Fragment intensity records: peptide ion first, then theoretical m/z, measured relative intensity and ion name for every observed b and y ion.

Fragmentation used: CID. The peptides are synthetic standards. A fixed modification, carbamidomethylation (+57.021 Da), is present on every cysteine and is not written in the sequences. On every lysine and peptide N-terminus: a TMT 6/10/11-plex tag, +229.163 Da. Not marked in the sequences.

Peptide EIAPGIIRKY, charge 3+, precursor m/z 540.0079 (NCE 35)
182.08 <1> "y1";
348.22 <4> "y3 2+";
359.21 <56> "b1";
404.77 <10> "y4 2+";
461.31 <7> "y5 2+";
472.30 <61> "b2";
489.82 <4> "y6 2+";
543.33 <45> "b3";
573.86 <65> "y8 2+";
630.41 <83> "y9 2+";
640.39 <10> "b4";
695.44 <52> "y3";
697.41 <100> "b5";
718.97 <2> "b9 2+";
808.52 <4> "y4";
810.49 <74> "b6";
921.61 <7> "y5";
923.58 <10> "b7";
978.63 <2> "y6";
1075.68 <18> "y7";
1079.68 <2> "b8";
1146.72 <3> "y8"

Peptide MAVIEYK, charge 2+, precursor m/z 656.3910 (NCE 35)
361.21 <45> "b1";
376.28 <28> "y1";
432.25 <69> "b2";
531.32 <99> "b3";
539.34 <89> "y2";
644.40 <48> "b4";
668.38 <55> "y3";
773.44 <79> "b5";
781.47 <100> "y4";
880.53 <42> "y5";
936.51 <15> "b6";
951.57 <69> "y6"

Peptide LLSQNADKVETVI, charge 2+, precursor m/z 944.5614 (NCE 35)
343.25 <13> "b1";
456.34 <11> "b2";
543.37 <6> "b3";
560.33 <3> "y5";
664.90 <29> "b8 2+";
671.43 <11> "b4";
714.43 <42> "b9 2+";
716.90 <4> "y11 2+";
773.44 <2> "y12 2+";
778.96 <84> "b10 2+";
785.47 <12> "b5";
829.48 <91> "b11 2+";
856.51 <19> "b6";
879.01 <100> "b12 2+";
917.59 <39> "y6";
971.54 <46> "b7";
1032.61 <4> "y7";
1103.65 <6> "y8";
1217.69 <7> "y9";
1328.79 <4> "b8";
1345.75 <2> "y10";
1427.86 <2> "b9";
1432.78 <11> "y11";
1545.87 <8> "y12"

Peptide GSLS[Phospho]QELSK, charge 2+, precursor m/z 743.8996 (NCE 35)
287.19 <8> "b1";
353.22 <3> "y4 2+";
374.22 <10> "b2";
376.28 <100> "y1";
417.25 <4> "y5 2+";
463.31 <42> "y2";
487.31 <24> "b3";
557.29 <72> "y7 2+";
576.39 <60> "y3";
600.81 <8> "y8 2+";
654.31 <4> "b4";
705.43 <51> "y4";
782.36 <6> "b5";
833.49 <45> "y5";
911.41 <28> "b6";
1000.49 <18> "y6";
1024.49 <15> "b7";
1111.52 <22> "b8";
1113.58 <4> "y7";
1200.61 <4> "y8"

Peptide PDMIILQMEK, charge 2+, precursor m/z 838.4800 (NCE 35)
376.28 <51> "y1";
442.25 <100> "b2";
505.32 <20> "y2";
573.29 <49> "b3";
617.86 <5> "y8 2+";
636.36 <44> "y3";
675.37 <1> "y9 2+";
686.37 <67> "b4";
764.42 <42> "y4";
799.46 <78> "b5";
877.50 <70> "y5";
912.54 <41> "b6";
990.59 <62> "y6";
1040.60 <36> "b7";
1103.67 <28> "y7";
1171.64 <12> "b8";
1234.71 <86> "y8";
1300.68 <31> "b9";
1349.74 <4> "y9"

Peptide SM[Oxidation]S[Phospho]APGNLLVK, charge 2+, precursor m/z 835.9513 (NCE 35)
317.20 <5> "b1";
376.28 <42> "y1";
464.24 <5> "b2";
475.34 <22> "y2";
588.43 <14> "y3";
604.34 <66> "y9 2+";
631.24 <5> "b3";
677.85 <3> "y10 2+";
701.51 <11> "y4";
702.27 <7> "b4";
799.33 <5> "b5";
815.56 <13> "y5";
856.35 <2> "b6";
872.58 <9> "y6";
969.63 <100> "y7";
970.39 <39> "b7";
1040.67 <65> "y8";
1083.47 <6> "b8";
1196.56 <13> "b9";
1207.66 <4> "y9";
1295.63 <23> "b10";
1354.70 <3> "y10"

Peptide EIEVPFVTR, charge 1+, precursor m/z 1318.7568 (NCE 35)
472.30 <21> "b2";
522.30 <1> "y4";
601.34 <98> "b3";
619.36 <18> "y5";
700.41 <100> "b4";
718.42 <86> "y6";
797.46 <8> "b5";
847.47 <9> "y7";
944.53 <25> "b6";
960.55 <56> "y8";
1043.60 <11> "b7";
1144.65 <66> "b8"

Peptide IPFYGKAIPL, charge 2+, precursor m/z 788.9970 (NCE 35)
342.24 <1> "y3";
343.25 <16> "b1";
582.86 <3> "b6 2+";
617.87 <22> "y9 2+";
674.92 <100> "b8 2+";
723.45 <1> "b9 2+";
750.44 <1> "b4";
827.56 <2> "y6";
990.62 <1> "y7";
1234.74 <37> "y9";
1235.76 <3> "b7";
1348.84 <3> "b8"

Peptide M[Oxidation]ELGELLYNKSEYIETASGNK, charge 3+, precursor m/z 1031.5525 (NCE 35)
317.69 <4> "y4 2+";
376.28 <72> "y1";
377.21 <12> "b1";
468.25 <4> "y7 2+";
490.32 <4> "y2";
547.34 <44> "y3";
619.33 <4> "b3";
634.37 <44> "y4";
670.85 <4> "y10 2+";
705.41 <52> "y5";
714.36 <44> "y11 2+";
805.40 <24> "b5";
806.46 <56> "y6";
833.47 <32> "b10 2+";
876.98 <44> "b11 2+";
892.99 <40> "y12 2+";
918.48 <32> "b6";
935.50 <24> "y7";
941.51 <64> "b12 2+";
950.01 <100> "y13 2+";
1023.04 <68> "b13 2+";
1048.58 <52> "y8";
1079.58 <28> "b14 2+";
1088.09 <16> "y15 2+";
1144.10 <52> "b15 2+";
1194.63 <20> "b8";
1209.15 <4> "y17 2+";
1211.65 <32> "y9";
1230.14 <32> "b17 2+";
1237.66 <48> "y18 2+";
1273.66 <36> "b18 2+";
1294.20 <24> "y19 2+";
1302.17 <4> "b19 2+";
1340.69 <16> "y10";
1358.73 <20> "y20 2+";
1427.72 <56> "y11"